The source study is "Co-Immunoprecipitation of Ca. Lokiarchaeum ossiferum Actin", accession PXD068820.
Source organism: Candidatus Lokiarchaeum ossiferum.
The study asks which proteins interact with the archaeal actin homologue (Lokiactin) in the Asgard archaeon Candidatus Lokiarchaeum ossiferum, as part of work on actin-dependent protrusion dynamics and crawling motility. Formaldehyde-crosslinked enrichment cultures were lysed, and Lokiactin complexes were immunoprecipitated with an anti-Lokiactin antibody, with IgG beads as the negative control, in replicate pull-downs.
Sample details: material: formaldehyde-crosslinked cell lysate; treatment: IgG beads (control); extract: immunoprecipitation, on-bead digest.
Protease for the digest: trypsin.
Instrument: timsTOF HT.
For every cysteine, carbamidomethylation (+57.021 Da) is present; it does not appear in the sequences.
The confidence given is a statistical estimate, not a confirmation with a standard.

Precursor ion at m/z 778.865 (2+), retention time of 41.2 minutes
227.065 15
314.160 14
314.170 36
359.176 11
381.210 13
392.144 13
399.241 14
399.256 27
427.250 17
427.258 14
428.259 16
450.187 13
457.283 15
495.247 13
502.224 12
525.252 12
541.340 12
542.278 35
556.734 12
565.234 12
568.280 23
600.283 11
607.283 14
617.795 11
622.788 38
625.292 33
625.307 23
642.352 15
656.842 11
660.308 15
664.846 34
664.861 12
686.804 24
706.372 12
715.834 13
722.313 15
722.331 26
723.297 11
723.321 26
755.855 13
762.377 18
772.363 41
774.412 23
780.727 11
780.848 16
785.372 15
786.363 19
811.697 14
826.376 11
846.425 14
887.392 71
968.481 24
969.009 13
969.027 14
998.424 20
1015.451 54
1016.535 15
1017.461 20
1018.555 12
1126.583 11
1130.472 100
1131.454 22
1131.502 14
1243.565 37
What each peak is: 568.280 [y4], 625.292 [y5 +G], 772.363 [y6 +F], 887.392 [y7 +D], 1015.451 [y8 +Q], 1130.472 [y9 +D], 1243.565 [y10 +L], 686.804 [y11^2 +E], 722.331 [y12^2 +A], 314.170 [b3 +IAE], 427.258 [b4 +L], 542.278 [b5 +D], 785.372 [b7 +QD], 607.283 [y5-H2O], 998.424 [y8-NH3], 556.734 [y9-H2O^2]
Plausible peptides:
1. IAELDQDFGTYER [very high, 99%]
PTMs: none
Calculated monoisotopic mass: 1555.7155 Da
Explained intensity: 42%
Bond coverage: 9 of 12
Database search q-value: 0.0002
Organism: Candidatus Lokiarchaeum
Precursor neutral mass: 1555.715 Da
Order not shown by the fragments: T10-R13